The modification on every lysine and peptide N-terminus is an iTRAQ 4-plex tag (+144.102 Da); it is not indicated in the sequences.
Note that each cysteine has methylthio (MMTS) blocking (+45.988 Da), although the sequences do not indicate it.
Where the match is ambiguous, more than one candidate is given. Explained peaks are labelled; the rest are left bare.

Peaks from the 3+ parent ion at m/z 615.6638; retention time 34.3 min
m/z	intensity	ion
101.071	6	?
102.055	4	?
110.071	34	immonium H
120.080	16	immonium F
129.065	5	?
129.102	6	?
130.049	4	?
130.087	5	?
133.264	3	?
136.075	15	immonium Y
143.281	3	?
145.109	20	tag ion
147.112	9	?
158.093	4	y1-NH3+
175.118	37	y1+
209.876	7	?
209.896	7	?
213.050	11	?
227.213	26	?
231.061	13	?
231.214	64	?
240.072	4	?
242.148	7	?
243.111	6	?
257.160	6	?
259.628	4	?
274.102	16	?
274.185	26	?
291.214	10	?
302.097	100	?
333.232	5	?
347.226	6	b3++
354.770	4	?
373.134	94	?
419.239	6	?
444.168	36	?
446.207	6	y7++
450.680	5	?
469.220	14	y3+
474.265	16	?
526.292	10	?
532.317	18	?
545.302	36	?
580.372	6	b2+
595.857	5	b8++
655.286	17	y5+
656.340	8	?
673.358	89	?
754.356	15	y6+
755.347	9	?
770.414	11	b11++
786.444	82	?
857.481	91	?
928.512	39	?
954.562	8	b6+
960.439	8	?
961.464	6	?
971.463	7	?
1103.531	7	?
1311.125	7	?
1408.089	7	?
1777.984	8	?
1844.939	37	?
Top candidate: KYIFGGHVADYMR (0.99)
Modified residues: only the fixed ones | Molecular formula: C80[13C]6H129N21[15N]2O20S | Precursor error: +2.6 ppm | Intensity explained: 18% | Backbone bonds with an ion: 8 of 12 | Observed mass: 1843.970 Da | Stretches of unproven order: K1-Y2, F4-G6, A9-D10

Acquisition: The study covers Triticum aestivum and Triticum turgidum subsp. durum. Flour extracted with 50% 1-propanol/Tris/DTT (total extractable protein), acetone precipitation, trypsin digestion, iTRAQ 4-plex labelling, high-pH RP fractionation into 12 fractions, nanoLC on PepMap C18 with Q Exactive HF DDA. Experimental condition: material: wholemeal flour (grain); extract: total extractable protein (50% 1-propanol, Tris-HCl, DTT), tryptic peptides; itraq mix: control cultivar (114, 116) and ATI-silenced line (115, 117). Protein cleavage by trypsin. Measured on Q Exactive HF.